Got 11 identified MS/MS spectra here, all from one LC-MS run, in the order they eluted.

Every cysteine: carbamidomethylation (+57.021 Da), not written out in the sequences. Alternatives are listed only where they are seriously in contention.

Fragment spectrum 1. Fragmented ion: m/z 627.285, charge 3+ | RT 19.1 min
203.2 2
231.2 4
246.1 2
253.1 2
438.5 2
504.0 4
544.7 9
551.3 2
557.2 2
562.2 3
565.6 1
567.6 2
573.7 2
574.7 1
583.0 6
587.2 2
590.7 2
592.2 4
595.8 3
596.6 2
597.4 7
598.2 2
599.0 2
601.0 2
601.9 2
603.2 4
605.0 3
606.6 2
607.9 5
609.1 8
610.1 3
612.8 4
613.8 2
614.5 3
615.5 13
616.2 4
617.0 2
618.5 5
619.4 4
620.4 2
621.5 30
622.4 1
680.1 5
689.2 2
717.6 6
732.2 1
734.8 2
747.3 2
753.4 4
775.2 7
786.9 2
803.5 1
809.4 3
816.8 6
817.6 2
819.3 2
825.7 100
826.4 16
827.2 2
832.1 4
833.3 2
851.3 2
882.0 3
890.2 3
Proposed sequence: TETDSEENKNIDEEVK
Posterior probability: 99%
Peak assignments:
a2: 203.2
b2: 231.2
y9²⁺ or y14-H2O³⁺: 544.7
parent-H2O³⁺: 621.5
y12²⁺: 717.6
b13²⁺: 753.4
y14²⁺: 825.7
y15²⁺: 890.2

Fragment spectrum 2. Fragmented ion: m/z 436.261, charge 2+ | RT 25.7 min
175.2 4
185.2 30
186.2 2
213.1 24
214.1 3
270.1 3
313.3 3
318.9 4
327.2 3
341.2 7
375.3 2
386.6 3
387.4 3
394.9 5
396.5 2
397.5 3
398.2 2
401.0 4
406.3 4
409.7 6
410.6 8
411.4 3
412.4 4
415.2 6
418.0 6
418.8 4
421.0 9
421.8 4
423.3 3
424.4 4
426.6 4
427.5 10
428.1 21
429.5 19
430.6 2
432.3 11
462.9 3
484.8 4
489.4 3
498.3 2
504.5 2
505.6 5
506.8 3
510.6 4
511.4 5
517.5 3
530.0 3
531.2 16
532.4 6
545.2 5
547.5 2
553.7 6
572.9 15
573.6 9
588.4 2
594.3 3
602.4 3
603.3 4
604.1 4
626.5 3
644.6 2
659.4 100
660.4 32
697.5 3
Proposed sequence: VIGAVWAR
Posterior probability: 99%
Peak assignments:
y1: 175.2
a2: 185.2
b2: 213.1
b4: 341.2
y3-NH3: 415.2
parent-H2O²⁺: 427.5
y3: 432.3
y4: 531.2
y4+i: 532.4
y5: 602.4
y6: 659.4
y6+i: 660.4

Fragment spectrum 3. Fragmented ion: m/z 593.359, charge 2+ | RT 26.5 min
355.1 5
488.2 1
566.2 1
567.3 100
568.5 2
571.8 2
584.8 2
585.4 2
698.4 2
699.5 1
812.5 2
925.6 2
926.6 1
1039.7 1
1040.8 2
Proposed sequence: RIFPAINLNK
Posterior probability: 99%
Peak assignments:
b5-H2O: 567.3
b5-H2O+i: 568.5
b5: 585.4
b7: 812.5
b8: 925.6
b8+i: 926.6
b9: 1039.7

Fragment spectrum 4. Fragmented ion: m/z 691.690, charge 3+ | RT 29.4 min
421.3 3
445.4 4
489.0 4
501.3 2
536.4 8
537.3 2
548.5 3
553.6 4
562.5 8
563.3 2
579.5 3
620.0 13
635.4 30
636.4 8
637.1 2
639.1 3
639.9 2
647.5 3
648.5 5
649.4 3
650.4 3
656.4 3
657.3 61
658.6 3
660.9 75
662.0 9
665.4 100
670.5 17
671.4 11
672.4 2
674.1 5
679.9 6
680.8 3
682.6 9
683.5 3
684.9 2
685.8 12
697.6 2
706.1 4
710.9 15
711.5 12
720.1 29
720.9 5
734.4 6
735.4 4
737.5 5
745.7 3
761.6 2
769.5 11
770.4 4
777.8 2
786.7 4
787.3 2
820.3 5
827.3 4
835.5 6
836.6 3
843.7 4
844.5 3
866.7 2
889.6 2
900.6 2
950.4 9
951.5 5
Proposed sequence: LLHHPYQSFDTVVDFVR
Posterior probability: 99%
Peak assignments:
y3: 421.3
b4: 501.3
y4: 536.4
y4+i: 537.3
b9²⁺: 562.5
b10²⁺: 620.0
y5: 635.4
y5+i: 636.4
b11²⁺: 670.5
parent-H2O³⁺: 685.8
b12-H2O²⁺: 710.9
b12²⁺: 720.1
y6: 734.4
y6+i: 735.4
b13²⁺: 769.5
y7: 835.5
y7+i: 836.6
y8: 950.4
y8+i: 951.5

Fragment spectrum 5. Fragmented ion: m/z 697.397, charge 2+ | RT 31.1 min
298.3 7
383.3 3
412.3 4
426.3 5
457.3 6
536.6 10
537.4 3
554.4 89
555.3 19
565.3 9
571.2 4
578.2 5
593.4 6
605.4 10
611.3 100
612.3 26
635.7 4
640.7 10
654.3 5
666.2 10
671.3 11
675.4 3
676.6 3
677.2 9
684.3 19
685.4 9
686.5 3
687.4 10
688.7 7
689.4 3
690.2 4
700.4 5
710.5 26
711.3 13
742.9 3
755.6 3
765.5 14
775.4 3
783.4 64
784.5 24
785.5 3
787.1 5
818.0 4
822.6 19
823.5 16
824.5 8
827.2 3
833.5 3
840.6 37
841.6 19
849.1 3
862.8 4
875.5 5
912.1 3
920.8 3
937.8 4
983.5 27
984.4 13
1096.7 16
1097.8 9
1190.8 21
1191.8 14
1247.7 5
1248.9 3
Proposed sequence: SPILCLVGPPGVGK
Posterior probability: 99%
Peak assignments:
b3: 298.3
a4: 383.3
y9²⁺: 412.3
y5: 457.3
y6: 554.4
y6+i: 555.3
b5: 571.2
y7-H2O: 593.4
y12²⁺: 605.4
y7: 611.3
y7+i: 612.3
b6: 684.3
b6+i: 685.4
y8: 710.5
y8+i: 711.3
b7-H2O: 765.5
b7: 783.4
b7+i: 784.5
b8-H2O: 822.6
y9: 823.5
y9+i: 824.5
b8: 840.6
b8+i: 841.6
y10: 983.5
y10+i: 984.4
y11: 1096.7
y11+i: 1097.8
b12: 1190.8
b12+i: 1191.8
b13: 1247.7

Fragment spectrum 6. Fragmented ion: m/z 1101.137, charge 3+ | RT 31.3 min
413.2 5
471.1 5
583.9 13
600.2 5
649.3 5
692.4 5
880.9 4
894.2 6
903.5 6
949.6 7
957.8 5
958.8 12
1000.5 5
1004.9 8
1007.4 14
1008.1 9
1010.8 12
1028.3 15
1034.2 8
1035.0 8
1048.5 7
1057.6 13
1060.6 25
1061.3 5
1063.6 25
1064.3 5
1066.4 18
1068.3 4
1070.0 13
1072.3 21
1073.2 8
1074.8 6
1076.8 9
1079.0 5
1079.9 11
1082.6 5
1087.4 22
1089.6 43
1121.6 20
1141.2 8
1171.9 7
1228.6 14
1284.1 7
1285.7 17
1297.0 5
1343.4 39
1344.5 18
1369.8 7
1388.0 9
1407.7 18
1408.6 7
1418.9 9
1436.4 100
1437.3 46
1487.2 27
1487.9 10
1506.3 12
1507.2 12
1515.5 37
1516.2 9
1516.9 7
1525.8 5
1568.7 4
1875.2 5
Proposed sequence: GGSAGTGEDDNVVEVEYEIVDDEDDQKKSDS
Posterior probability: 90%
Peak assignments:
b6-H2O: 413.2
y10²⁺: 583.9
y6: 692.4
y17²⁺: 1007.4
y27³⁺ or b20²⁺: 1010.8
y28-H2O³⁺ or b29³⁺: 1028.3
y28³⁺: 1034.2
b30³⁺: 1066.4
y18²⁺: 1072.3
y19²⁺: 1121.6
y22²⁺: 1285.7
y23²⁺: 1343.4
y24²⁺: 1407.7
y25²⁺: 1436.4
y27-H2O²⁺: 1506.3
y27²⁺: 1515.5
b16: 1516.9

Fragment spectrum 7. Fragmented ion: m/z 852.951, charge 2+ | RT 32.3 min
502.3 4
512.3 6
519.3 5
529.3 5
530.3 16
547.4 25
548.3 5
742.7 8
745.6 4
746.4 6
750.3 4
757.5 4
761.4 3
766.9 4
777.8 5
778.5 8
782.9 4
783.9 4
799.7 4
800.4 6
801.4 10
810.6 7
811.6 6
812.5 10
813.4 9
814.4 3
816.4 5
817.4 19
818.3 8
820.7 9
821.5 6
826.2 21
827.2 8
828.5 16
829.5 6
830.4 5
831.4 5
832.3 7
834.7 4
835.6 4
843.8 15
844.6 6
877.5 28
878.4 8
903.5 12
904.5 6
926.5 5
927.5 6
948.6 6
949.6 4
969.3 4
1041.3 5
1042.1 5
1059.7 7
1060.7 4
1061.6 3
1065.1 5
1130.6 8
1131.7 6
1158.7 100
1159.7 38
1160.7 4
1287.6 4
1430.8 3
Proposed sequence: TAFNIPLAPEGTAFQK
Posterior probability: 90%
Peak assignments:
a5: 519.3
b5-H2O: 529.3
b5-NH3: 530.3
b5: 547.4
b5+i: 548.3
b7: 757.5
b8-H2O: 810.6
b8: 828.5
b8+i: 829.5
parent-H2O²⁺: 843.8
y8: 877.5
y8+i: 878.4
y9: 948.6
y9+i: 949.6
y11: 1158.7
y11+i: 1159.7
b14: 1430.8

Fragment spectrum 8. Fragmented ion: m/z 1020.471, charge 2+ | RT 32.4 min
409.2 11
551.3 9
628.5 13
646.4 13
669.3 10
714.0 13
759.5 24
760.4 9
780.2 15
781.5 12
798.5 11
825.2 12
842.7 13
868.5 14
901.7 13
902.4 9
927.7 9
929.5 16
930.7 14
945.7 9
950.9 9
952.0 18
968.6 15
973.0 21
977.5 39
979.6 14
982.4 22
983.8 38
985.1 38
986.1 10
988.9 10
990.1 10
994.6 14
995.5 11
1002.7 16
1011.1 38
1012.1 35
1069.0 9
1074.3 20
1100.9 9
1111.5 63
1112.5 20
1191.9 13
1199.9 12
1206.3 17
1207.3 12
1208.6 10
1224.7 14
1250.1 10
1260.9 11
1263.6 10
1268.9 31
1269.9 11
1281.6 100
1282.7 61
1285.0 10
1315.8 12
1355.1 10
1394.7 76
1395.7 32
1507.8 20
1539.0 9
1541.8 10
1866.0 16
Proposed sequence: GCDSLIIGLENSDDAAAYR
Posterior probability: 99%
Peak assignments:
y3: 409.2
y5: 551.3
b6-H2O: 628.5
b6: 646.4
b7: 759.5
b7+i: 760.4
y7: 781.5
b8-H2O: 798.5
y8: 868.5
b9: 929.5
y9: 982.4
parent-H2O²⁺: 1011.1
y10: 1111.5
y10+i: 1112.5
y11: 1224.7
y12-H2O: 1263.6
y12: 1281.6
y12+i: 1282.7
y13: 1394.7
y13+i: 1395.7
y14: 1507.8
b18: 1866.0

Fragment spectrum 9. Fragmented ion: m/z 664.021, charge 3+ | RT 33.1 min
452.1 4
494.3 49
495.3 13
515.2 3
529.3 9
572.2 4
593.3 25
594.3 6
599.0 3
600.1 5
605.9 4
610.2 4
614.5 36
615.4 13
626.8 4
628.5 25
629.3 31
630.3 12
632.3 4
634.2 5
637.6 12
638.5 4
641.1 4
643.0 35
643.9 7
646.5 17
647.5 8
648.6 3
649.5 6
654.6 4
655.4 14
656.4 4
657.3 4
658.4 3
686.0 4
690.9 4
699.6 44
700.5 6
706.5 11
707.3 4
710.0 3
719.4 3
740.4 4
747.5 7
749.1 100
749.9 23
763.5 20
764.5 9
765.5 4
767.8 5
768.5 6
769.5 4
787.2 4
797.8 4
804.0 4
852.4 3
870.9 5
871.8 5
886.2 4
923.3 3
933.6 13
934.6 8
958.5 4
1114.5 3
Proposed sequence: HLFMVSNEVGLGLVPSYK
Posterior probability: 99%
Peak assignments:
y4: 494.3
y4+i: 495.3
b4 or b9²⁺: 529.3
y5: 593.3
y5+i: 594.3
b11²⁺: 614.5
b5: 628.5
b12²⁺: 643.0
b13²⁺: 699.6
y6: 706.5
y6+i: 707.3
b14²⁺: 749.1
y7: 763.5
y7+i: 764.5
y9: 933.6
y9+i: 934.6
b8: 958.5
b10: 1114.5

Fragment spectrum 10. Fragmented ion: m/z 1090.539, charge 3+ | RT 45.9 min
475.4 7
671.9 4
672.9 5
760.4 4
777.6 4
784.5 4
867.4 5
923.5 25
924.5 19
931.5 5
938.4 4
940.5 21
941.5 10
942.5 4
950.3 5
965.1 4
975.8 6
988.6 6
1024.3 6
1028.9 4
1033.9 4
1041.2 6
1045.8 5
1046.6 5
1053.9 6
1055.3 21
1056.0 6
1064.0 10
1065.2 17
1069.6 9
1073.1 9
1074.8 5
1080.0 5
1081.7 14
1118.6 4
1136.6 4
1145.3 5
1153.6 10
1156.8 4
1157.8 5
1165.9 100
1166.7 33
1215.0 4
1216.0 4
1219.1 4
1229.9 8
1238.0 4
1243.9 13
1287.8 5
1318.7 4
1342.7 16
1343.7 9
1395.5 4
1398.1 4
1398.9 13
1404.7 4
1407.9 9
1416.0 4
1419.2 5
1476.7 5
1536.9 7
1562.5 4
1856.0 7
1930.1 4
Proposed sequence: LYYNMVGVPAEWLYDLPQWDDILTAQR
Posterior probability: 90%
Peak assignments:
y4: 475.4
y11²⁺: 671.9
b6: 784.5
y14²⁺: 867.4
b8-NH3: 923.5
b8-NH3+i: 924.5
y8: 931.5
b8: 940.5
b8+i: 941.5
y17²⁺: 1081.7
y19-H2O²⁺: 1156.8
y19²⁺: 1165.9
y21²⁺: 1243.9
y11: 1342.7
y11+i: 1343.7
y24²⁺: 1416.0
b13: 1536.9

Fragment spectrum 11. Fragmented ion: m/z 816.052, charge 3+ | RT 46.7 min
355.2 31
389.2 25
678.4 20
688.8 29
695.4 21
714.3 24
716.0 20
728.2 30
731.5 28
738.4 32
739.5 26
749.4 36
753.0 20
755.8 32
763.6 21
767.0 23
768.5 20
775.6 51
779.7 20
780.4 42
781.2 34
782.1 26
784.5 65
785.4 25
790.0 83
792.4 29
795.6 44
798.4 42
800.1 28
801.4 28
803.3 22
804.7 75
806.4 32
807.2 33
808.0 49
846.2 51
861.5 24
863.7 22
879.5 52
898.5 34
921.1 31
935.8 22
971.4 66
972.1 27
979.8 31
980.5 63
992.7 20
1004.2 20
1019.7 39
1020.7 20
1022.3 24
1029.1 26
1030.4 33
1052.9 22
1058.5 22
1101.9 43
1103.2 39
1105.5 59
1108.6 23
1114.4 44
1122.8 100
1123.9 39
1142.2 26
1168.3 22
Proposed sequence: SDWVYEVLLEIETMQENYGK
Posterior probability: 90%
Peak assignments:
b3: 389.2
y12²⁺: 728.2
y6: 738.4
b6: 780.4
y13²⁺: 784.5
b7-H2O: 861.5
b7: 879.5
y15²⁺: 898.5
y16²⁺: 980.5
b9: 1105.5
y18²⁺: 1122.8

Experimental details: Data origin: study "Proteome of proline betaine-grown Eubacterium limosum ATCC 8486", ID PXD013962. This sample is of Eubacterium limosum origin. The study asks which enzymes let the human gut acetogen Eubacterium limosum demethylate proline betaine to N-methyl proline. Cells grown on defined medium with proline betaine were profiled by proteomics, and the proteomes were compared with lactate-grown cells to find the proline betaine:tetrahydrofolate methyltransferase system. The sample: strain: ATCC 8486; material: cells; medium: defined medium with 50 mM proline betaine; treatment: growth substrate proline betaine. Proteolytic enzyme: trypsin. Instrument = Orbitrap Fusion. Fragment m/z values are accurate only to about 0.5.